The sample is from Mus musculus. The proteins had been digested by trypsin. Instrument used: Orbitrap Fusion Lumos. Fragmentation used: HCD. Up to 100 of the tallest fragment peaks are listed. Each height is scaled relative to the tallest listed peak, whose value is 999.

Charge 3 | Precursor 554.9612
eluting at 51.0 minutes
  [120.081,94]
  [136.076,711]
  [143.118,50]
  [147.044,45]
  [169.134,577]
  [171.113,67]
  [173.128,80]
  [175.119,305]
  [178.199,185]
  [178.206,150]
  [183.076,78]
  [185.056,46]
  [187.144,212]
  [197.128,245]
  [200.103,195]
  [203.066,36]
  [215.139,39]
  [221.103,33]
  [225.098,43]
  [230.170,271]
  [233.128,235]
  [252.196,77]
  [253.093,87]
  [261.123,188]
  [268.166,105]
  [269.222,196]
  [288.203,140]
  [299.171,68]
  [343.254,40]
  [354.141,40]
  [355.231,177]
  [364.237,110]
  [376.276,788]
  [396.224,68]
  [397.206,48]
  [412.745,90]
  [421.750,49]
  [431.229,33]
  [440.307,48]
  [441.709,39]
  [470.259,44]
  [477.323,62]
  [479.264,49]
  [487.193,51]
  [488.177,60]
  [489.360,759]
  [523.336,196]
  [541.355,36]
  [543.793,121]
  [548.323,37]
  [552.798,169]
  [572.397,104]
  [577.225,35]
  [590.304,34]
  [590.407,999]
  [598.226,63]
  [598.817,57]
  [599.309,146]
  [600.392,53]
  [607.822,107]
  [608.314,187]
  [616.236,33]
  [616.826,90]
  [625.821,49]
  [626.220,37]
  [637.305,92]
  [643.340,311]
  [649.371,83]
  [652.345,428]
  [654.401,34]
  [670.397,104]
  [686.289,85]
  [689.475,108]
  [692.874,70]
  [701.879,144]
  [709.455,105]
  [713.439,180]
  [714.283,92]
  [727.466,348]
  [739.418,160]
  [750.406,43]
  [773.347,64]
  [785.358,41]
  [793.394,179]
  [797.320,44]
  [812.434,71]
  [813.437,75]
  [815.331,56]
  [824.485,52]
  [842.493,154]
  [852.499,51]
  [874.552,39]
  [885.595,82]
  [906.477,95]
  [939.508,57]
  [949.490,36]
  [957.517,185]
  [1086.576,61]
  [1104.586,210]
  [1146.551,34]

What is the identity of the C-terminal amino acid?
That is lysine (K).

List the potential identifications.
YPVAQFDDHTLK(tmt)
Probability: 0.99
Close rivals: none close

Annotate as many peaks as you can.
[(376.276, "y1+"), (489.360, "y2+"), (590.407, "y3+"), (727.466, "y4+"), (364.237, "y4++"), (842.493, "y5+"), (421.750, "y5++"), (957.517, "y6+"), (479.264, "y6++"), (1104.586, "y7+"), (552.798, "y7++"), (616.826, "y8++"), (652.345, "y9++"), (701.879, "y10++"), (750.406, "y11++"), (261.123, "b2+"), (431.229, "b4+"), (572.397, "y3-H2O+"), (709.455, "y4-H2O+"), (355.231, "y4-H2O++"), (824.485, "y5-H2O+"), (412.745, "y5-H2O++"), (939.508, "y6-H2O+"), (470.259, "y6-H2O++"), (1086.576, "y7-H2O+"), (543.793, "y7-H2O++"), (607.822, "y8-H2O++"), (608.314, "y8-NH3++"), (643.340, "y9-H2O++"), (692.874, "y10-H2O++"), (233.128, "a2+"), (143.118, "VA-CO internal"), (169.134, "PV-CO internal"), (171.113, "VA internal"), (187.144, "TL-CO internal"), (197.128, "PV internal"), (200.103, "AQ internal"), (215.139, "TL internal"), (225.098, "DH-CO internal"), (253.093, "DH internal"), (268.166, "PVA internal"), (299.171, "VAQ internal"), (354.141, "DHT internal"), (396.224, "PVAQ internal"), (120.081, "imm. F"), (136.076, "imm. Y"), (230.170, "tag ion")]

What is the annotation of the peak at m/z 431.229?
The peak at m/z 431.229 is assigned to b4+, which represents the first 4 residues (YPVA), charge 1+.